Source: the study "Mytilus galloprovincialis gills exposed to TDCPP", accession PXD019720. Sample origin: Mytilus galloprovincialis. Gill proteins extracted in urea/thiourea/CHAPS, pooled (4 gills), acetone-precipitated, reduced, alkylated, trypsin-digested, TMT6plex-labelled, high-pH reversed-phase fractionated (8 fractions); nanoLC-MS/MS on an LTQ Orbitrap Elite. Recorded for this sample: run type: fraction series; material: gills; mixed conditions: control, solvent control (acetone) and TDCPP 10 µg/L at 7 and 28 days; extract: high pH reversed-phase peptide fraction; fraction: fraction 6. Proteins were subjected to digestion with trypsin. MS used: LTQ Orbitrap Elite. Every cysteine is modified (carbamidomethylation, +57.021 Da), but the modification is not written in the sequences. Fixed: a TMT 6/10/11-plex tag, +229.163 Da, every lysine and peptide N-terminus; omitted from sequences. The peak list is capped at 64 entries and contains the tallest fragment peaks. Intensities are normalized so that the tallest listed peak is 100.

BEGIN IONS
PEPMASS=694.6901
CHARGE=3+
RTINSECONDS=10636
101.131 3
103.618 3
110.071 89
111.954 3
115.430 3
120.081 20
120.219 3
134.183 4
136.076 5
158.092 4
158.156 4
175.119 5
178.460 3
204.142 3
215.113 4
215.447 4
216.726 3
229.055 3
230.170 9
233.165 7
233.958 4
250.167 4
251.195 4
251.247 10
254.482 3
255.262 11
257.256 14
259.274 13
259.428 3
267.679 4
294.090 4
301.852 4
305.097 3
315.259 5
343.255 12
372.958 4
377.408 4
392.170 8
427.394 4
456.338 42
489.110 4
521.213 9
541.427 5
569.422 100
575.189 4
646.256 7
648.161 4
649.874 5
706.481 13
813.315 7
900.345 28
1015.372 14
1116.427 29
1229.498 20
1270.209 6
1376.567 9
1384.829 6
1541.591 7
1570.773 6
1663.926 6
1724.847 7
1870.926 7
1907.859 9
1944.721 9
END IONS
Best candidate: ILLHFLTDSYEECGR
Chance of being right: 99%
Other contenders: none in contention
Formula: C90[13C]4H145N22[15N]O28S
Precursor mass error: +1.4 ppm
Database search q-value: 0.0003
Source protein: Mitochondria-eating protein (MGAL_10B062570, A0A8B6BF25)
Fragment matches: immonium H = 110.071, immonium F = 120.081, immonium Y = 136.076, y1-NH3 = 158.092, y1 = 175.119, y2-NH3 = 215.113, tag ion = 230.170, a1 = 315.259, b1 = 343.255, y3 = 392.170, b2 = 456.338, y4 = 521.213, a3 = 541.427, b3 = 569.422, b4 = 706.481, y6 = 813.315, y7 = 900.345, y8 = 1015.372, y9 = 1116.427, y10 = 1229.498, y11 = 1376.567